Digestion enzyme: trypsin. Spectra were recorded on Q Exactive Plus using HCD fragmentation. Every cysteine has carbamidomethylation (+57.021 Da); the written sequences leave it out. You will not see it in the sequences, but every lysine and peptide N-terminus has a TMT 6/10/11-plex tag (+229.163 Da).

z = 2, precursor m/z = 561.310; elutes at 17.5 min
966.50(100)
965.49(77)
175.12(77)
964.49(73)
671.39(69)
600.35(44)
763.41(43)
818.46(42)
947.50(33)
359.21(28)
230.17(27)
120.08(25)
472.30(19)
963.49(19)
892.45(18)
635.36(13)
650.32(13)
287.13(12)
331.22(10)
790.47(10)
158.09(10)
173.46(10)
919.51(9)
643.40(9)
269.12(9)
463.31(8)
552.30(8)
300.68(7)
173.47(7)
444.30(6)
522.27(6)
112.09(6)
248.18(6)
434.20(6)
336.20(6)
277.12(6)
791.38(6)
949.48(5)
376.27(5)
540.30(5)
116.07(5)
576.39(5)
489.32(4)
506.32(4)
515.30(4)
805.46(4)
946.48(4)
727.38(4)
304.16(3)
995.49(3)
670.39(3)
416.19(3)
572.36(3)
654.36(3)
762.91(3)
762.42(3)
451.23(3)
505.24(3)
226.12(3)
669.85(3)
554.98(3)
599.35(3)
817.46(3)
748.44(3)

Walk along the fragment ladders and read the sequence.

Precursor (2+) at m/z 561.310: neutral mass 1120.605 Da.

Stepping through the y ions from the C-terminus, beginning from water plus a proton (19.018):
y1 175.12: +156.10 = R
y2 304.16: +129.04 = E
y3 451.23: +147.07 = F
y4 522.27: +71.04 = A
y5 650.32: +128.05 = Q
y6 763.41: +113.09 = L/I
The last y ion falls 358.20 short of MH+, which corresponds to E with the terminal +229.16

With a proton (1.007) as the starting point, the b ladder from the N-terminus reads:
b1 359.21: +358.20 = E with the terminal +229.16
b2 472.30: +113.09 = L/I
b3 600.35: +128.05 = Q
b4 671.39: +71.04 = A
b5 818.46: +147.07 = F
b6 947.50: +129.04 = E
From the final b ion to the full peptide (MH+, water subtracted): 156.10 = R

Match = EIQAFER, mass (calc.) = 1120.608 Da. The steps do not tell L from I, so the letters chosen there are not shown by the ladders.

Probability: 99%
Assigned peaks:
175.12 y_1 +R
304.16 y_2 +E
451.23 y_3 +F
522.27 y_4 +A
650.32 y_5 +Q
763.41 y_6 +I
359.21 b_1 +E
472.30 b_2 +I
600.35 b_3 +Q
671.39 b_4 +A
818.46 b_5 +F
947.50 b_6 +E
158.09 y_1-NH3
287.13 y_2-NH3
434.20 y_3-NH3
505.24 y_4-NH3
654.36 b_4-NH3
331.22 a_1
444.30 a_2
572.36 a_3
643.40 a_4
790.47 a_5
919.51 a_6
552.30 parent-H2O^2
277.12 FE internal
112.09 R-NH3 immonium
120.08 F immonium
230.17 intact tag